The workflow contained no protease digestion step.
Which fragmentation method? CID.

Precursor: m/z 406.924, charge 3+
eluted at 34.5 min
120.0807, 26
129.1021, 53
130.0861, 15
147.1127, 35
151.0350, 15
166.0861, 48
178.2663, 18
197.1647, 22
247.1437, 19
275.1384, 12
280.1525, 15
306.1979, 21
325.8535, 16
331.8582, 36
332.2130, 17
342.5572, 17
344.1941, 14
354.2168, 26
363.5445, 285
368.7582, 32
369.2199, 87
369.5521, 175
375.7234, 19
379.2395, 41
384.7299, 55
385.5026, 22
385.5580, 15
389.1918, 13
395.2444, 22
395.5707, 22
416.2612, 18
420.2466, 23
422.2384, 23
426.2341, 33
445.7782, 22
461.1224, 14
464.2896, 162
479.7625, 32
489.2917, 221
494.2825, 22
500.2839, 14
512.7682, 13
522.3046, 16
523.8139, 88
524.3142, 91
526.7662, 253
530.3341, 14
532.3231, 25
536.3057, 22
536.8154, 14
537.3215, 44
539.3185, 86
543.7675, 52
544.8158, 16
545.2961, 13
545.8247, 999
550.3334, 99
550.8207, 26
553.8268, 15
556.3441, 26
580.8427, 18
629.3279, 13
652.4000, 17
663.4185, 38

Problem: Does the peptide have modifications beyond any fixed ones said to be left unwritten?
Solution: Nope.

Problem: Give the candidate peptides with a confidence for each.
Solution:
- KISNIIKQFK (very strong, 99%)

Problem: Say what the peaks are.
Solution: 120.0807 = imm(F), 129.1021 = y1-H2O, 130.0861 = y1-NH3, 147.1127 = y1, 332.2130 = y5^2, 422.2384 = y3, 426.2341 = b4-NH3, 445.7782 = y7^2, 489.2917 = y8^2, 532.3231 = y4-H2O, 537.3215 = y9-NH3^2, 539.3185 = b5-NH3, 550.3334 = y4, 556.3441 = b5, 652.4000 = b6-NH3, 663.4185 = y5